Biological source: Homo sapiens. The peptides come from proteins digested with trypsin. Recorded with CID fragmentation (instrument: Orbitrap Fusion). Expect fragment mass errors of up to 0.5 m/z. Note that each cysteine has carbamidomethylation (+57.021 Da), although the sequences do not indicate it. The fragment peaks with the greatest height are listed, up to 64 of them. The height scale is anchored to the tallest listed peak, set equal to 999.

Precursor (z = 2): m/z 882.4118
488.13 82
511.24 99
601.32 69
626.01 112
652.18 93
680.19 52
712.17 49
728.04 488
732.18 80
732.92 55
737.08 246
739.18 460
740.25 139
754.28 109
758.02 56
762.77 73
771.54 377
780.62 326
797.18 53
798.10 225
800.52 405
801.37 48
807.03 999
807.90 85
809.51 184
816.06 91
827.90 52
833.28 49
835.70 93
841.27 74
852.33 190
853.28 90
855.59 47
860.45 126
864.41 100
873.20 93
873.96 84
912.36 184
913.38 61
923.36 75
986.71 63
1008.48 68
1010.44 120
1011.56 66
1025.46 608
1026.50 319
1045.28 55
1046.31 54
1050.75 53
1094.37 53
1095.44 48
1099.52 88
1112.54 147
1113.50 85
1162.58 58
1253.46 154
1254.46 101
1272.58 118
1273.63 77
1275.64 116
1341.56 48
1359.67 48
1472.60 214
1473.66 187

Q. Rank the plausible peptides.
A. {"LPSNVDQSALSCSLSAD": 0.99}

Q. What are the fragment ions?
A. y6 652.18 | y7 739.18 | y8 852.33 | y9 923.36 | y10 1010.44 | y12 1253.46 | b5 511.24 | b7 754.28 | b8 841.27 | b9 912.36 | b10 1025.46 | b11 1112.54 | b12 1272.58 | b13 1359.67 | b14 1472.60 | b10-NH3 1008.48 | b11-H2O 1094.37 | b13-H2O 1341.56 | parent-H2O++ 873.20 | y7 iso1 740.25 | y8 iso1 853.28 | b9 iso1 913.38 | y10 iso1 1011.56 | b10 iso1 1026.50 | b11 iso1 1113.50 | y12 iso1 1254.46 | b12 iso1 1273.63 | b14 iso1 1473.66

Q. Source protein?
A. Alpha-crystallin A chain (CRYAA, P02489), residues 120 to 136.

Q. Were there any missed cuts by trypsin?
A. Zero.

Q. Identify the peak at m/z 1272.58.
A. The annotation at m/z 1272.58 is b12, which stands for the first 12 residues (LPSNVDQSALSC), charge 1+.